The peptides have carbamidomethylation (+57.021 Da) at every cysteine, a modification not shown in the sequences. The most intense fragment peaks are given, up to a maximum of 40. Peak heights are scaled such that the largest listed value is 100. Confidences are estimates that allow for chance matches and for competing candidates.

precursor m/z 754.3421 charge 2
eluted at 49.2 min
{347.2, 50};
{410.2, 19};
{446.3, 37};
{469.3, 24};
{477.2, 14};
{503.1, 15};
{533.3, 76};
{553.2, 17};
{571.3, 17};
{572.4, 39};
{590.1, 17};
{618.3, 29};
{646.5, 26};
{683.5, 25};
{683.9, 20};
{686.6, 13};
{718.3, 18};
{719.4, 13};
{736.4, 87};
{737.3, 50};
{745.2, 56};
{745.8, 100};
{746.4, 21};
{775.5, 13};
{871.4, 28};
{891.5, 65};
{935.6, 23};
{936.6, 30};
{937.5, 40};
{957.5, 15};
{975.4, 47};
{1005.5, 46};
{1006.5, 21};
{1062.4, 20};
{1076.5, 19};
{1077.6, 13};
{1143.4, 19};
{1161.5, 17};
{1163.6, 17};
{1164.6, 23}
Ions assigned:
347.2  y3
446.3  y4
533.3  y5
618.3  b7
646.5  y6
683.5  y13(2+)
745.8  prec-H2O(2+)
775.5  y7
957.5  b10-H2O
975.4  b10
1005.5  y9
1006.5  y9+i
1062.4  b11
1076.5  y10
1077.6  y10+i
1143.4  b12-H2O
1161.5  b12
1163.6  y11
Proposed sequence: AASDSADDELSVTAR - almost certain, 99%
Modifications: none
Elemental formula: C59H98N18O28
Calculated mass: 1506.6798 Da
Precursor mass error: -6.7 ppm
Explained intensity: 48%
Bond coverage: 10 of 14
Taxon: Prymnesium parvum
Stretches of unproven order: S3-D4, T13-R15

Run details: This sample is of Prymnesium parvum origin. Experimental condition: strain: 12B1; material: lyophilized cell pellet; extract: tryptic peptides (urea/SDS lysate). Cleavage enzyme: trypsin. The instrument in this experiment was Orbitrap Fusion; ions were fragmented by CID. Low-resolution MS/MS; allow 0.5 m/z on fragment masses.